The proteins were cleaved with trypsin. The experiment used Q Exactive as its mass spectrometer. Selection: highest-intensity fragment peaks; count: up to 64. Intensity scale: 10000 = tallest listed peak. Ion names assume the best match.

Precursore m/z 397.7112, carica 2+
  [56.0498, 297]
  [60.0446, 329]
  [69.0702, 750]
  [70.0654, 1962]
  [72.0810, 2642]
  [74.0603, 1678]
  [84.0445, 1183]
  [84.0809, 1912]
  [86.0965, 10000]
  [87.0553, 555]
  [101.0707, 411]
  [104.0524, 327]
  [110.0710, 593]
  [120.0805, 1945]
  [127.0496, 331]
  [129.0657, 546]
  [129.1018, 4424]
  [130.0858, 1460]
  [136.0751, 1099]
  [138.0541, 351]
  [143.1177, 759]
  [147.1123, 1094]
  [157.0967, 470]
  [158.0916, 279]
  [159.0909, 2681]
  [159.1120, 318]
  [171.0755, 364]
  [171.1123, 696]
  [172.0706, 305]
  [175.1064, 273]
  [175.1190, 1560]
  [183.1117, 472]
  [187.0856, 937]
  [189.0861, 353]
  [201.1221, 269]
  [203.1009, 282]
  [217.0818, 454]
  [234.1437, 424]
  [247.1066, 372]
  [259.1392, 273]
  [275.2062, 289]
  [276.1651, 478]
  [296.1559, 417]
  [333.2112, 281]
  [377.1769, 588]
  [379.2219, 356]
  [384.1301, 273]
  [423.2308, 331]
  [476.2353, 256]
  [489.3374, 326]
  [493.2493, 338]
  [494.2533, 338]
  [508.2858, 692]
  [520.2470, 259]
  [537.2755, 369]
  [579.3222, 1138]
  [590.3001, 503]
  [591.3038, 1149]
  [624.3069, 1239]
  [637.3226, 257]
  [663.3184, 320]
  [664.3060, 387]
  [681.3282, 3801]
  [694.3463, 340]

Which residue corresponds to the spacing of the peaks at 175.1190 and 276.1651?
They sit 101.0461 apart, and that matches threonine (T) (residue mass 101.0477).

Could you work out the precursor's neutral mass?
793.408 Da = 2 × (m/z − 1.00728).

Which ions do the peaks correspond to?
175.1190: y1 +R | 276.1651: y2 +T | 423.2308: y3 +F | 537.2755: y4 +N | 624.3069: y5 +S | 681.3282: y6 +G | 171.1123: b2 +IG | 158.0916: y1-NH3 | 259.1392: y2-NH3 | 520.2470: y4-NH3 | 663.3184: y6-H2O | 664.3060: y6-NH3 | 143.1177: a2 | 60.0446: imm. S | 74.0603: imm. T | 86.0965: imm. L/I | 87.0553: imm. N | 120.0805: imm. F

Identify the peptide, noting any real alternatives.
IGSNFTR
Posterior probability: 0.99

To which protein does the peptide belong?
PI4KA (MEDL_48710, A0A8S3TXU0), residues 277 to 283 (other genes whose proteins hold it: 1).

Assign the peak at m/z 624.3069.
m/z 624.3069: y5, the last 5 residues (SNFTR), charge 1+.

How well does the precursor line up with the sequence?
The error is -0.5 ppm, given a calculated m/z of 397.7114.